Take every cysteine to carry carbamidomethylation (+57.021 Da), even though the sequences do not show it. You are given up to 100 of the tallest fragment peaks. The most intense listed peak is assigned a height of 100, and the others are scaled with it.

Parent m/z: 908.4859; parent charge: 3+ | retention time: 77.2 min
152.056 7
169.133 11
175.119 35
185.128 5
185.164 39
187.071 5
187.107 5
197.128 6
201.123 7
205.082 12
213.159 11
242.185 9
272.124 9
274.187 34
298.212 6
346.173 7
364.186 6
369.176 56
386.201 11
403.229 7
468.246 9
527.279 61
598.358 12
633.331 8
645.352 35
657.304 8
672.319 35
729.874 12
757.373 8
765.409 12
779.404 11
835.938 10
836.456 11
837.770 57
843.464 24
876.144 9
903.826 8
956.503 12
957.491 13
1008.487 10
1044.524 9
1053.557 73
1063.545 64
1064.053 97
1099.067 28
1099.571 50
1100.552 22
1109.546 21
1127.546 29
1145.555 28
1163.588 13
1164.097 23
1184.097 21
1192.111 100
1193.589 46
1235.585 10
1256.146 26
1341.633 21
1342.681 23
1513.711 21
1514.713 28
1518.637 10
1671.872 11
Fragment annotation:
175.119  y_1 +R
274.187  y_2 +V
403.229  y_3 +E
645.352  y_5 +LE
956.503  y_8 +PVD
1053.557  y_9 +P
527.279  y_9++
1063.545  y_19++
1099.067  y_20++ +A
1163.588  y_21++ +E
1192.111  y_22++ +G
1256.146  y_23++ +K
837.770  y_23+++
213.159  b_2 +VL
598.358  b_6
779.404  b_15++
835.938  b_16++ +L
386.201  y_3-NH3
185.164  a_2
169.133  int(PV-CO)
187.071  int(GE)
197.128  int(PV)
242.185  int(LK)
1064.053  y_19++ M+1
1099.571  y_20++ M+1
1164.097  y_21++ M+1
Top candidate: VLKGEAPNTERPGAHLPPVDLEEVR (0.99)
PTMs: none; Monoisotopic mass: 2722.4402 Da; Share of listed intensity explained: 59%; Protein: Pyruvate carboxylase (pyc, Q5LU87); Organism: Ruegeria pomeroyi; Order taken from the database: V1-L2, P7-H15, P18-D20, L21-E22

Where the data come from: Species listed for the study: Alteromonas macleodii and Ruegeria pomeroyi DSS-3. Experimental condition: strain: DSS-3; material: cells; medium: acetate. Digested with trypsin. Spectra were acquired on Orbitrap Fusion.